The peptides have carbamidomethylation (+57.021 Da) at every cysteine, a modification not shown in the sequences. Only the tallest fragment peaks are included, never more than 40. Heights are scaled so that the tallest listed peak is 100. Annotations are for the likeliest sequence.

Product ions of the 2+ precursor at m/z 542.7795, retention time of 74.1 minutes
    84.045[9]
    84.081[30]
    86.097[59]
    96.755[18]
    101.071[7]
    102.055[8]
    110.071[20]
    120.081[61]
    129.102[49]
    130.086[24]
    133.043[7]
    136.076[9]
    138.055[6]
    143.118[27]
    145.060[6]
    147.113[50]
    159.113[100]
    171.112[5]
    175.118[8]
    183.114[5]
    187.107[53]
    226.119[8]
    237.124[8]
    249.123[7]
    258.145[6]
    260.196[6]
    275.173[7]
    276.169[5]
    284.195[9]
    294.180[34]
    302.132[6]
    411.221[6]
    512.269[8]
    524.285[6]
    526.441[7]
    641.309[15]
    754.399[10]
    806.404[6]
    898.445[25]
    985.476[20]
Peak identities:
  159.113 a2
  86.097 immonium L/I
  187.107 b2
  147.113 y1
  129.102 y1-H2O
  84.081 immonium K-NH3
  898.445 y8
  130.086 y1-NH3
  985.476 y9
  641.309 y5
  754.399 y6
  84.045 immonium E-H2O
  136.076 immonium Y
  226.119 b3-H2O
  512.269 y4
  102.055 immonium E
  145.060 internal-SG
  411.221 y3
  258.145 internal-GSL
Putative peptide: VSGSLETTYK
P(correct): 0.99
Elemental formula: C47H77N11O18
Theoretical neutral mass: 1083.5448 Da
Precursor mass error: -0.3 ppm
From protein: Voltage-dependent anion-selective channel protein 2 (TRIADDRAFT_38158, B3S657)
Residues: 52-61
Order not fixed by the main ion series: G3-S4, T8-Y9

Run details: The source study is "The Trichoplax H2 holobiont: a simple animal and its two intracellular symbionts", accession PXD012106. Sample organism: Trichoplax sp. H2. Sample conditions: material: whole animals. The proteins were cleaved with trypsin. Instrument and fragmentation method: Q Exactive, HCD.